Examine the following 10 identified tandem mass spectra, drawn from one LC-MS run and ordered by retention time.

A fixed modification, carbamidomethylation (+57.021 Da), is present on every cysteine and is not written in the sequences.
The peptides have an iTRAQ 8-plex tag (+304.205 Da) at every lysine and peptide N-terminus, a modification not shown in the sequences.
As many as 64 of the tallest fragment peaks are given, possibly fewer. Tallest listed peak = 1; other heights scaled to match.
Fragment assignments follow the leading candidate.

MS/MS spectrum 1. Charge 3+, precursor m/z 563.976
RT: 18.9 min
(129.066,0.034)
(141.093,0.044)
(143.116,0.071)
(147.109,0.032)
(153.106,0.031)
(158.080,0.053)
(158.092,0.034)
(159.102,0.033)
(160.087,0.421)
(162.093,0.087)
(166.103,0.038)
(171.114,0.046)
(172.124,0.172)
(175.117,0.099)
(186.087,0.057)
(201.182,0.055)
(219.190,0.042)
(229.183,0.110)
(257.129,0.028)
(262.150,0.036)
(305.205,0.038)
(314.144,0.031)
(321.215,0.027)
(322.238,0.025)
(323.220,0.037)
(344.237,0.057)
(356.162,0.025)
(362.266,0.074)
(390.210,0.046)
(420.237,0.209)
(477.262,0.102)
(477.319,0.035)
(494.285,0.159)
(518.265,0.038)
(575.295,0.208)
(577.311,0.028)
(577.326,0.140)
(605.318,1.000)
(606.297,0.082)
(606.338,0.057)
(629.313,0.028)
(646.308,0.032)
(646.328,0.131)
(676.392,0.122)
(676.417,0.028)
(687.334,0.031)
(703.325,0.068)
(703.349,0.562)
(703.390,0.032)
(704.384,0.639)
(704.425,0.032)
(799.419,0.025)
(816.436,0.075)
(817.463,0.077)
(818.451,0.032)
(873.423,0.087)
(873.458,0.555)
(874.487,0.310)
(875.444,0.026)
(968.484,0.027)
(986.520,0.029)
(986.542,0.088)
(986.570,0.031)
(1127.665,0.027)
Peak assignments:
m/z 175.117: y1
m/z 262.150: y2
m/z 390.210: y3
m/z 518.265: y4
m/z 575.295: y5
m/z 646.328: y6
m/z 703.349: y7
m/z 816.436: y8
m/z 873.458: y9
m/z 986.542: y10
m/z 420.237: b1
m/z 477.262: b2
m/z 605.318: b3
m/z 704.384: b4
m/z 817.463: b5
m/z 874.487: b6
m/z 158.092: y1-NH3
m/z 799.419: y8-NH3
m/z 577.326: a3
m/z 676.392: a4
m/z 129.066: int GA
m/z 143.116: int IG-CO
m/z 171.114: int IG
m/z 186.087: int GQ
m/z 314.144: int GQQ
Shortlist:
1. DGQVIGIGAGQQSR: 99%
Modifications: only the fixed ones
Bonds covered: 13 of 13
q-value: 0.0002

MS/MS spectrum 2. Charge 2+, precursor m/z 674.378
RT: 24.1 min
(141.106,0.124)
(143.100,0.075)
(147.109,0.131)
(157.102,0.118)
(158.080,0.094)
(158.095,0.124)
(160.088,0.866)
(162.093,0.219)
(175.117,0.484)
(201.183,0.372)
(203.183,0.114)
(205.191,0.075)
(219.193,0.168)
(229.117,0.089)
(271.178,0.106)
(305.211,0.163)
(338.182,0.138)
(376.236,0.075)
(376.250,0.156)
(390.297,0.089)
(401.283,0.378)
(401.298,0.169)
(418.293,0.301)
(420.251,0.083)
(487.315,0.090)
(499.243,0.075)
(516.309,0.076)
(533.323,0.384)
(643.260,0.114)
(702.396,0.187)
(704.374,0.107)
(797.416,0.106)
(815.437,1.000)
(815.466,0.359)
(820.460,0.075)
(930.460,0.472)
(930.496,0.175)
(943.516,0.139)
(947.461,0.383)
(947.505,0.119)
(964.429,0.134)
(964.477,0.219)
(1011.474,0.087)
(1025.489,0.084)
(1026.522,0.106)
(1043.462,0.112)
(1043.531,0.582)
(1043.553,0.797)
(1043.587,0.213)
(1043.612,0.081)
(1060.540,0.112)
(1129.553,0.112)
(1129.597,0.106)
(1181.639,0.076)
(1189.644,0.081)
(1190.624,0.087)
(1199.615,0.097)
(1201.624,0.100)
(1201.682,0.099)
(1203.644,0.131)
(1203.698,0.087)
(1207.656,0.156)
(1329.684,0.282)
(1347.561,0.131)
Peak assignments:
m/z 175.117: y1
m/z 401.283: y3
m/z 516.309: y4
m/z 815.437: y7
m/z 930.460: y8
m/z 418.293: b1
m/z 533.323: b2
m/z 704.374: b4
m/z 947.461: b6
m/z 1060.540: b7
m/z 158.095: y1-NH3
m/z 271.178: y2-NH3
m/z 797.416: y7-H2O
m/z 1043.531: b7-NH3
m/z 390.297: a1
m/z 305.211: tag ion
Shortlist:
1. LDGNQDLIR: 99%
Modifications: only the fixed ones
Bonds covered: 7 of 8
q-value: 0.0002

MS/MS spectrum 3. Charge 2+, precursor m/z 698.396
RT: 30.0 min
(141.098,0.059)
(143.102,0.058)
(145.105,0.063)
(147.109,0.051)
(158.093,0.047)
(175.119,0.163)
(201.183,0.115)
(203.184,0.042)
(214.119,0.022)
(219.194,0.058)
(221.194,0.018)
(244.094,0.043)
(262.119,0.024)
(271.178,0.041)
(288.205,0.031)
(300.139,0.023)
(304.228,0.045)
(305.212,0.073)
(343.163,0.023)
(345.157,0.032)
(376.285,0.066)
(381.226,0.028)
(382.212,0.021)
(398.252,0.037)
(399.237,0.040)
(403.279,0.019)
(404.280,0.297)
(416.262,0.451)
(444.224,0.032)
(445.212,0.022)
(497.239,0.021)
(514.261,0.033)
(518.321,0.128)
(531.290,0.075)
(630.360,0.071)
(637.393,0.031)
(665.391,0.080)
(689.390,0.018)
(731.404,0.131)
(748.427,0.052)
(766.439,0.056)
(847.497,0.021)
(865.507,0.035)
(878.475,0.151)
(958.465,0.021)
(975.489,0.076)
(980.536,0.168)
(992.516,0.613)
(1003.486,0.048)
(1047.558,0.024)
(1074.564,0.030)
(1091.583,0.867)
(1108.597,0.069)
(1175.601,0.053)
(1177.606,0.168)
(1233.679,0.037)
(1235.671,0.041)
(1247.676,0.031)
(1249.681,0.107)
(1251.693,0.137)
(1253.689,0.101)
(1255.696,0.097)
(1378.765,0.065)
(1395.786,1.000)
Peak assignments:
m/z 175.119: y1
m/z 288.205: y2
m/z 416.262: y3
m/z 531.290: y4
m/z 630.360: y5
m/z 731.404: y6
m/z 878.475: y7
m/z 992.516: y8
m/z 404.280: b1
m/z 518.321: b2
m/z 665.391: b3
m/z 766.439: b4
m/z 865.507: b5
m/z 980.536: b6
m/z 1108.597: b7
m/z 158.093: y1-NH3
m/z 271.178: y2-NH3
m/z 398.252: y3-H2O
m/z 399.237: y3-NH3
m/z 514.261: y4-NH3
m/z 975.489: y8-NH3
m/z 748.427: b4-H2O
m/z 847.497: b5-H2O
m/z 376.285: a1
m/z 637.393: a3
m/z 689.390: p-H2O++
m/z 1395.786: p
m/z 244.094: int DQ
m/z 262.119: int NF
m/z 343.163: int VDQ
m/z 305.212: tag ion
Shortlist:
1. VNFTVDQIR: 99%
Modifications: only the fixed ones
Bonds covered: 8 of 8
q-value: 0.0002

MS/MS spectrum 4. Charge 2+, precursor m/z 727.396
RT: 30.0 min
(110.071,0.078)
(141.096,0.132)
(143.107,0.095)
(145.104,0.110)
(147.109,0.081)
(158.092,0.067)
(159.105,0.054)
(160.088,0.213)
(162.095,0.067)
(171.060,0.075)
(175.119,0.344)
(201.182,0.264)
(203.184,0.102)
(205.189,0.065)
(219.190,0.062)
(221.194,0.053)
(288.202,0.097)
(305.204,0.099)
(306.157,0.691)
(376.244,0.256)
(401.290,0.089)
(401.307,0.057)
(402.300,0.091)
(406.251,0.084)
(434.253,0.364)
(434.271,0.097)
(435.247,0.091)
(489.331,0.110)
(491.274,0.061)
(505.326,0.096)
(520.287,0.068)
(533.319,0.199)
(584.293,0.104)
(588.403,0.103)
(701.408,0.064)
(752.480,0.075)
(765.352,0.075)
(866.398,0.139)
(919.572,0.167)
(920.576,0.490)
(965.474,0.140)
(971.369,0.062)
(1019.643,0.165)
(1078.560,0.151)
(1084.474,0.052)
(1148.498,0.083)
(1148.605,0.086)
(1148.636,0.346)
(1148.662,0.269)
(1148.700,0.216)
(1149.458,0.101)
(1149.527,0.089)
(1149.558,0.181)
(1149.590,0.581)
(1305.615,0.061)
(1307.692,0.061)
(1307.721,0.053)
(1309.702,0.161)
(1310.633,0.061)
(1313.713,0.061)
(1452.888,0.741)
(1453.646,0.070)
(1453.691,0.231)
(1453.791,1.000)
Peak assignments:
m/z 175.119: y1
m/z 306.157: y2
m/z 765.352: y7
m/z 866.398: y8
m/z 965.474: y9
m/z 1078.560: y10
m/z 376.244: b1
m/z 489.331: b2
m/z 588.403: b3
m/z 1148.636: b9
m/z 158.092: y1-NH3
m/z 1453.791: p
Shortlist:
1. ALVTLSSGDMR: 99%
Modifications: only the fixed ones
Bonds covered: 6 of 10
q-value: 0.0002

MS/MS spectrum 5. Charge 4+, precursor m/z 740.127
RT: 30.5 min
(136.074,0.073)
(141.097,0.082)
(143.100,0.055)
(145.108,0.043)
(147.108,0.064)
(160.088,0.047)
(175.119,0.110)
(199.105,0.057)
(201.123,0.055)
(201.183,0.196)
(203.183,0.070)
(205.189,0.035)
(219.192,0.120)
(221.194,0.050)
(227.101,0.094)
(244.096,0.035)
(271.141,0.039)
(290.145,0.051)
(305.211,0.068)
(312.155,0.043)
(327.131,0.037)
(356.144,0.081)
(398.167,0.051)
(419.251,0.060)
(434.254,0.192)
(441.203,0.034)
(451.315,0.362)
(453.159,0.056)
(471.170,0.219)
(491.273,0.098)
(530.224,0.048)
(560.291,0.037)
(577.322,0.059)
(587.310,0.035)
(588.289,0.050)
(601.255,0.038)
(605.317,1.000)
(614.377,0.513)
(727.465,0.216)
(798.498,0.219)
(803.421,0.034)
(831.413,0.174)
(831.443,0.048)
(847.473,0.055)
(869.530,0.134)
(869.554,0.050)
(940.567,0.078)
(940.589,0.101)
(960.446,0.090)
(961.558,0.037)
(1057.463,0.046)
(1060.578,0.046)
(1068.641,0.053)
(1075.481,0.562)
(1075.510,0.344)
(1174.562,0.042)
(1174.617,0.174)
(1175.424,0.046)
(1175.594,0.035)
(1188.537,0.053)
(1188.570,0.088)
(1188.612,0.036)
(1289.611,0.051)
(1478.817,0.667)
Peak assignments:
m/z 451.315: y1
m/z 614.377: y2
m/z 727.465: y3
m/z 798.498: y4
m/z 869.530: y5
m/z 940.567: y6
m/z 1068.641: y7
m/z 434.254: b1
m/z 491.273: b2
m/z 605.317: b3
m/z 831.413: b5
m/z 960.446: b6
m/z 1075.481: b7
m/z 1188.570: b8
m/z 1289.611: b9
m/z 587.310: b3-H2O
m/z 588.289: b3-NH3
m/z 1057.463: b7-H2O
m/z 577.322: a3
m/z 803.421: a5
m/z 199.105: int PE-CO
m/z 227.101: int PE
m/z 271.141: int AQA
m/z 356.144: int PEE
m/z 398.167: int GNPE
m/z 471.170: int PEED
m/z 136.074: imm(Y)
m/z 305.211: tag ion
Shortlist:
1. EGNPEEDITADQTNAQAAALYK: 99%
Modifications: only the fixed ones
Bonds covered: 15 of 21
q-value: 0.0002

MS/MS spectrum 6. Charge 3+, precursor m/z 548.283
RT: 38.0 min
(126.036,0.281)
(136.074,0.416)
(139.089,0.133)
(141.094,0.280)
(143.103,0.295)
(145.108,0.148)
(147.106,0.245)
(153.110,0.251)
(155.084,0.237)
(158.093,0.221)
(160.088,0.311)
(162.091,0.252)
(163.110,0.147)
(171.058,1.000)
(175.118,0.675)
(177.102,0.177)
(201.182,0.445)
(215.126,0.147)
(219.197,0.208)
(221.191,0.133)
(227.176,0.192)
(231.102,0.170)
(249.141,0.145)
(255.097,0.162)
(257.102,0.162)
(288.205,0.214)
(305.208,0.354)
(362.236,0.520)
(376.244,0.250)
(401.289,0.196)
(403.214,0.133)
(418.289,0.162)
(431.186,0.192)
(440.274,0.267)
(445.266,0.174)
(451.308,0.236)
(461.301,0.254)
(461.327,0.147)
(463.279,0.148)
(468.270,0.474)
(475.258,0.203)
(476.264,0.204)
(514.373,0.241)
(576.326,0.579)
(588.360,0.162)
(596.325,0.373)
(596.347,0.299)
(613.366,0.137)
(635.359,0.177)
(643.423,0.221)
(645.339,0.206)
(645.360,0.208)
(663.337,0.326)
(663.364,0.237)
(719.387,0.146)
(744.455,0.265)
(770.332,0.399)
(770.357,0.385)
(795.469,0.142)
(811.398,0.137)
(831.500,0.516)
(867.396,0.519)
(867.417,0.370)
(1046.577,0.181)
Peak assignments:
m/z 175.118: y1
m/z 770.357: y6
m/z 867.396: y7
m/z 362.236: b1
m/z 461.301: b2
m/z 576.326: b3
m/z 663.364: b4
m/z 158.093: y1-NH3
m/z 645.360: b4-H2O
Shortlist:
1. GVDSIPGFEFDR: 99%
Modifications: only the fixed ones
Bonds covered: 7 of 11
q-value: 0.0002

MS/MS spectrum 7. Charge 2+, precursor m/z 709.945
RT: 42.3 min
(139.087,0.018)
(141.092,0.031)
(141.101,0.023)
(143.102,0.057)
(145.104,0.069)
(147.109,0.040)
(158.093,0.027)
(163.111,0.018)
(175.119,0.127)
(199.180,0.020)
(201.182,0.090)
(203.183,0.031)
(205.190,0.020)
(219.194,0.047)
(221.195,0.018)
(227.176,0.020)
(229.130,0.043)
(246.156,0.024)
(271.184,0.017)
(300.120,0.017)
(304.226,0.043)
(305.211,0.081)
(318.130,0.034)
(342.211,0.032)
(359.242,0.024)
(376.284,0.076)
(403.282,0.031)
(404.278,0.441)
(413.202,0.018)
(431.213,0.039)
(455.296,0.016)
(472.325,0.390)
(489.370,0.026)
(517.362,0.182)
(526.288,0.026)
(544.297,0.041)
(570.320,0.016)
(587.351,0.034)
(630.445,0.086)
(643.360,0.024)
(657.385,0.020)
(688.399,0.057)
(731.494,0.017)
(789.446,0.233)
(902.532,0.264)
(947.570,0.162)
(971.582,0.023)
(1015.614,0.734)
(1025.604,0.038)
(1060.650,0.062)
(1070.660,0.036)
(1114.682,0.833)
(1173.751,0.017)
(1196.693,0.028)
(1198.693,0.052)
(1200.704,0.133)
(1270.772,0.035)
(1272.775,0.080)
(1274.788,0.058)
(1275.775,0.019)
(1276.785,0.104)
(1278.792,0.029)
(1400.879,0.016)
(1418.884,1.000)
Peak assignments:
m/z 175.119: y1
m/z 246.156: y2
m/z 359.242: y3
m/z 472.325: y4
m/z 587.351: y5
m/z 688.399: y6
m/z 789.446: y7
m/z 902.532: y8
m/z 1015.614: y9
m/z 404.278: b1
m/z 517.362: b2
m/z 630.445: b3
m/z 731.494: b4
m/z 947.570: b6
m/z 1060.650: b7
m/z 1173.751: b8
m/z 158.093: y1-NH3
m/z 229.130: y2-NH3
m/z 342.211: y3-NH3
m/z 455.296: y4-NH3
m/z 570.320: y5-NH3
m/z 376.284: a1
m/z 489.370: a2
m/z 1418.884: p
m/z 199.180: int LI-CO
m/z 227.176: int LI
m/z 300.120: int TTD-H2O
m/z 318.130: int TTD
m/z 431.213: int ITTD
m/z 305.211: tag ion
Shortlist:
1. VLITTDLLAR: 99%
Modifications: only the fixed ones
Bonds covered: 9 of 9
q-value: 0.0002

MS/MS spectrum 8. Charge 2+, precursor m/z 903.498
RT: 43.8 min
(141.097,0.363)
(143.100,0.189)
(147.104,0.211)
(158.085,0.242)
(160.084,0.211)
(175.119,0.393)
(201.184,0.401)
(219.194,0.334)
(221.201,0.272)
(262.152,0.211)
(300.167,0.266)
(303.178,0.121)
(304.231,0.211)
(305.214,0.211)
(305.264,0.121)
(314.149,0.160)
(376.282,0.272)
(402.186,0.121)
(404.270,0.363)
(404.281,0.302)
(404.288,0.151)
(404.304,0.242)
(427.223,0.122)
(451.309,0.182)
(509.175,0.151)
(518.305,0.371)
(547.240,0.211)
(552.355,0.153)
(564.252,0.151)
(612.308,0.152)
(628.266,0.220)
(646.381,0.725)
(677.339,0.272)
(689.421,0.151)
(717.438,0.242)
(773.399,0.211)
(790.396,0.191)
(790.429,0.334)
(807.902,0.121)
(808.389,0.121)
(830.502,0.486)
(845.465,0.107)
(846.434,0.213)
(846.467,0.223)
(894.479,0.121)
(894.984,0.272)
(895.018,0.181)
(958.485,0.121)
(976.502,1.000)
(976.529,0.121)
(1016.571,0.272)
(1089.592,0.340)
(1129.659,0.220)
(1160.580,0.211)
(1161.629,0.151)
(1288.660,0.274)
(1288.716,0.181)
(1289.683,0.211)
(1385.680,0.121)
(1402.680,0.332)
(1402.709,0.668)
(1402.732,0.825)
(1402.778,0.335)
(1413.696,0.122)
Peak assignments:
m/z 175.119: y1
m/z 303.178: y3
m/z 564.252: y5
m/z 677.339: y6
m/z 790.429: y7
m/z 976.502: y8
m/z 1089.592: y9
m/z 1402.732: y12
m/z 404.281: b1
m/z 646.381: b3
m/z 830.502: b5
m/z 1016.571: b6
m/z 1129.659: b7
m/z 1402.778: b9
m/z 773.399: y7-NH3
m/z 958.485: y8-H2O
m/z 376.282: a1
m/z 894.984: p-NH3++
m/z 305.214: tag ion
Shortlist:
1. VNQAIWLLCTGAR: 99%
Modifications: only the fixed ones
Bonds covered: 10 of 12
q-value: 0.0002

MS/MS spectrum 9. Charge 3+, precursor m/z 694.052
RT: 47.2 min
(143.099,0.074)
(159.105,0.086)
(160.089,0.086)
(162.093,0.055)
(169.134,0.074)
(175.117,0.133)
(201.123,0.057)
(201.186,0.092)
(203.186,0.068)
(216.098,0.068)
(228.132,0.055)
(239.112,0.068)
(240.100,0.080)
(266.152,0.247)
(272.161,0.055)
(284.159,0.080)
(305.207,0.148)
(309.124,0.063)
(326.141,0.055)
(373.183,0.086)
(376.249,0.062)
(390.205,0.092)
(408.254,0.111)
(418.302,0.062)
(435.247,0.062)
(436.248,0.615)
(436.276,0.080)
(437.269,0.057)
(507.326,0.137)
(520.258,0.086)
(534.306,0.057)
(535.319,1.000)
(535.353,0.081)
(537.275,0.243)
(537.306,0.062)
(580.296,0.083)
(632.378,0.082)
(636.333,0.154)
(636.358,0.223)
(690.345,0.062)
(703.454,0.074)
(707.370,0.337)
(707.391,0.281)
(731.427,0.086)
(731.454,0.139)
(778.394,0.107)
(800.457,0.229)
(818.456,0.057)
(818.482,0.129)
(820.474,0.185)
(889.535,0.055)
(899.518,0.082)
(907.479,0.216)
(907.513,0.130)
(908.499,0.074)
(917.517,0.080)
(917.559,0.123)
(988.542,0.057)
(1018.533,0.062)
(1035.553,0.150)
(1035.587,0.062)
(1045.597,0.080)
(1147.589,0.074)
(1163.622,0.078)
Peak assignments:
m/z 175.117: y1
m/z 390.205: y3
m/z 537.275: y4
m/z 636.358: y5
m/z 707.391: y6
m/z 820.474: y7
m/z 907.513: y8
m/z 1035.553: y9
m/z 1163.622: y10
m/z 436.248: b1
m/z 535.319: b2
m/z 632.378: b3
m/z 731.454: b4
m/z 818.482: b5
m/z 917.559: b6
m/z 1045.597: b7
m/z 373.183: y3-NH3
m/z 520.258: y4-NH3
m/z 690.345: y6-NH3
m/z 1018.533: y9-NH3
m/z 800.457: b5-H2O
m/z 899.518: b6-H2O
m/z 408.254: a1
m/z 507.326: a2
m/z 703.454: a4
m/z 201.123: int SL
m/z 216.098: int QS
m/z 272.161: int SLA
Shortlist:
1. MVPVSVQQSLAVFSQR: 99%
Modifications: only the fixed ones
Bonds covered: 14 of 15
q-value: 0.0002

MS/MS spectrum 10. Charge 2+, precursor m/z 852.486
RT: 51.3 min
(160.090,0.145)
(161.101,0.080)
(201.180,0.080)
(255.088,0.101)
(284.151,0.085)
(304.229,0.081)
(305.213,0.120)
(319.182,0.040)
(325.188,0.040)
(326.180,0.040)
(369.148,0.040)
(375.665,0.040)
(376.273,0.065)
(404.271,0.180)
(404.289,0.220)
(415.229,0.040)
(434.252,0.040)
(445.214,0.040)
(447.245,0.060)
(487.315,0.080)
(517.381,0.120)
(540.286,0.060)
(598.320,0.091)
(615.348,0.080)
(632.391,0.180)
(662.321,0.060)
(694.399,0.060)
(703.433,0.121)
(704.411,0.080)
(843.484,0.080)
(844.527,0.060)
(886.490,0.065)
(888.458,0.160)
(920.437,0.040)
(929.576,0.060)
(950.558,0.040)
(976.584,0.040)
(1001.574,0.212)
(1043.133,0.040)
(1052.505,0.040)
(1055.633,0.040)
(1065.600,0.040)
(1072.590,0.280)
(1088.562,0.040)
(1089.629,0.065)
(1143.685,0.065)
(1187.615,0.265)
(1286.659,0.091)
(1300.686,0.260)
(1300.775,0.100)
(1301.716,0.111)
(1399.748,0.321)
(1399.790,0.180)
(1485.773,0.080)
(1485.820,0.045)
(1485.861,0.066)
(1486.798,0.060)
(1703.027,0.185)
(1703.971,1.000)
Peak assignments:
m/z 615.348: y7
m/z 888.458: y9
m/z 1072.590: y11
m/z 1187.615: y12
m/z 1300.686: y13
m/z 404.289: b1
m/z 632.391: b3
m/z 703.433: b4
m/z 1089.629: b7
m/z 598.320: y7-NH3
m/z 843.484: p-H2O++
m/z 1703.971: p
m/z 305.213: tag ion
Shortlist:
1. VLDAIWSGAALGAR: 90%
Modifications: only the fixed ones
Bonds covered: 6 of 13
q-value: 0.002

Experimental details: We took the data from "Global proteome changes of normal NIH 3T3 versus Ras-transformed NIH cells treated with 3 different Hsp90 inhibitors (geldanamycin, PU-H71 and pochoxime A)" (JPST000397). Organism: Mus musculus. Recorded for this sample: material: cultured fibroblast cells; time: 24 h treatment; medium: DMEM with 10% fetal bovine serum; mixed in run: normal NIH-3T3 and Ras-transformed NIH-3T3 cells treated with vehicle (DMSO), geldanamycin, PU-H71 or pochoxime A. The protease used was trypsin. The peptides were measured on TripleTOF 5600.